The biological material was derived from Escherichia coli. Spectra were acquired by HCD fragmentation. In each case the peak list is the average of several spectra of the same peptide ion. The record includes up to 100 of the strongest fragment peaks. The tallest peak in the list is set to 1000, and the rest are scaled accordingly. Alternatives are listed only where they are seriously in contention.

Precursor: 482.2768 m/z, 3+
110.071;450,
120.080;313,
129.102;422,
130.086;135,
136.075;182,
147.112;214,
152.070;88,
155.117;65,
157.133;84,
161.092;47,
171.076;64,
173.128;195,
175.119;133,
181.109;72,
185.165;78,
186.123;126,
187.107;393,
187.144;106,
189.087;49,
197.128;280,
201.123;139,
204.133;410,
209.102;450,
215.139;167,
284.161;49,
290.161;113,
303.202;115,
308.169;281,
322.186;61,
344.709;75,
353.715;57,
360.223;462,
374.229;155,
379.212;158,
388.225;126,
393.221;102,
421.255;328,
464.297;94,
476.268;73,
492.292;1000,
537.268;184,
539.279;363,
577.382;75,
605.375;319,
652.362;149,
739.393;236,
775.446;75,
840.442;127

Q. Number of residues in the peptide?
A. It contains 14 residues.

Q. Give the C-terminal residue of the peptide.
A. Lysine, symbol K.

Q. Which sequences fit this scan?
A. HAVIALTSIY[+15.9949]GVGK (99%)

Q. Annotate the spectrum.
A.
m/z 110.071: imm H
m/z 129.102: y1-18
m/z 130.086: y1-17
m/z 136.075: imm Y
m/z 147.112: y1
m/z 161.092: internal TS-28
m/z 171.076: internal TS-18
m/z 173.128: internal SI-28
m/z 181.109: a2
m/z 186.123: y2-18
m/z 187.107: y2-17
m/z 187.144: internal LT-28
m/z 189.087: internal TS
m/z 197.128: internal LT-18
m/z 201.123: internal SI
m/z 204.133: y2
m/z 209.102: b2
m/z 215.139: internal LT
m/z 290.161: b3-18
m/z 303.202: y3
m/z 308.169: b3
m/z 344.709: b7-18^2+
m/z 353.715: b7^2+
m/z 360.223: y4
m/z 388.225: b8-18^2+
m/z 421.255: b4
m/z 464.297: a5
m/z 476.268: precursor-18^3+
m/z 492.292: b5
m/z 539.279: y5
m/z 577.382: a6
m/z 605.375: b6
m/z 652.362: y6
m/z 739.393: y7
m/z 775.446: b8-18
m/z 840.442: y8